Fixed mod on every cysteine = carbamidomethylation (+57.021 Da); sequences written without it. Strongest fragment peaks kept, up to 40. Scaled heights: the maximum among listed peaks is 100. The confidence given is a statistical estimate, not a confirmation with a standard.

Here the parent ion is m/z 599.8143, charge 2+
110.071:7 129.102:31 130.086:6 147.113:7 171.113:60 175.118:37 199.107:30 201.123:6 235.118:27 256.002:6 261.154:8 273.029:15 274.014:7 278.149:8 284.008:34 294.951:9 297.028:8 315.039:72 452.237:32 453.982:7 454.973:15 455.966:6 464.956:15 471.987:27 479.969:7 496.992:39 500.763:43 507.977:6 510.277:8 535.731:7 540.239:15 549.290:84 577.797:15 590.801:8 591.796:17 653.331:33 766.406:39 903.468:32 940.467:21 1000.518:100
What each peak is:
110.071 → immonium H
171.113 → a2
175.118 → y1
199.107 → b2
235.118 → int(PH)
278.149 → b3-H2O
452.237 → y7 2+
500.763 → y8 2+
540.239 → y4
549.290 → y9 2+
766.406 → y6
903.468 → y7
1000.518 → y8
Possible identities:
  TPPHLLYSDR (high, 99%)
PTMs: none
Monoisotopic mass: 1197.6142 Da
Error: -0.1 ppm
Intensity explained: 54%
Bond coverage: 6 of 9
From protein: Putative RNA-binding protein 15B (RBM15B, Q8NDT2)
Position in protein: 532-541

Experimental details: This one is from Homo sapiens. Peptides were generated by digestion with trypsin. Fragmentation used: HCD.